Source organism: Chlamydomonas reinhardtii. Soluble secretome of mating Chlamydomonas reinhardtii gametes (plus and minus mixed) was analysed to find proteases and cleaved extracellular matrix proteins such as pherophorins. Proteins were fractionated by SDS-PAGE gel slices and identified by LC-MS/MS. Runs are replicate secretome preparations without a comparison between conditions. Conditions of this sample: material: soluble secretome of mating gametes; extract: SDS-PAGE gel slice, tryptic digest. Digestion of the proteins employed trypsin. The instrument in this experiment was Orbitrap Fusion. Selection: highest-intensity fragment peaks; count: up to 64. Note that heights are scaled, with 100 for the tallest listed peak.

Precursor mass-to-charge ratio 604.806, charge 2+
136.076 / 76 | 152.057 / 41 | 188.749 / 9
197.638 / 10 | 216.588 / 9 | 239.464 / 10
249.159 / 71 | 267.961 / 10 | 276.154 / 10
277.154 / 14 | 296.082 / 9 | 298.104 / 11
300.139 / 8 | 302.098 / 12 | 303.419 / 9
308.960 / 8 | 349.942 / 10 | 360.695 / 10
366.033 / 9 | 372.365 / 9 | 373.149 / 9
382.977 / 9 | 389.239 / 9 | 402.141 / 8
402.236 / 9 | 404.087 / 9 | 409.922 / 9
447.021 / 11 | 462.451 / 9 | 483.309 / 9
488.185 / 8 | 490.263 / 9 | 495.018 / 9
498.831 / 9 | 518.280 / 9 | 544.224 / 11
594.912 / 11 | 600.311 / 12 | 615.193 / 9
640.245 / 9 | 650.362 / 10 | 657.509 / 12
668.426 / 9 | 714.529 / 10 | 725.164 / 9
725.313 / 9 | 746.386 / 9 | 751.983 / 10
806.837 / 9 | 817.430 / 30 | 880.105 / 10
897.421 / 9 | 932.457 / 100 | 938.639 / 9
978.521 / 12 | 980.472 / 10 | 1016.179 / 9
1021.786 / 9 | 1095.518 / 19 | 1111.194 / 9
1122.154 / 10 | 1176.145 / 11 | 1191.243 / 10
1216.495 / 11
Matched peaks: 276.154 is y2 | 389.239 is y3 | 518.280 is y4 | 817.430 is y7 | 932.457 is y8 | 1095.518 is y9 | 277.154 is b2 | 249.159 is a2 | 302.098 is int DGE | 136.076 is imm. Y
Peptide candidates:
* LYDGELEIEK - 99%
Mods: none
Calculated monoisotopic mass: 1207.5972 Da
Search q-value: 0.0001
Protein: Uncharacterized protein (CHLRE_03g199759v5, A8JBN8)
Measured neutral mass: 1207.597 Da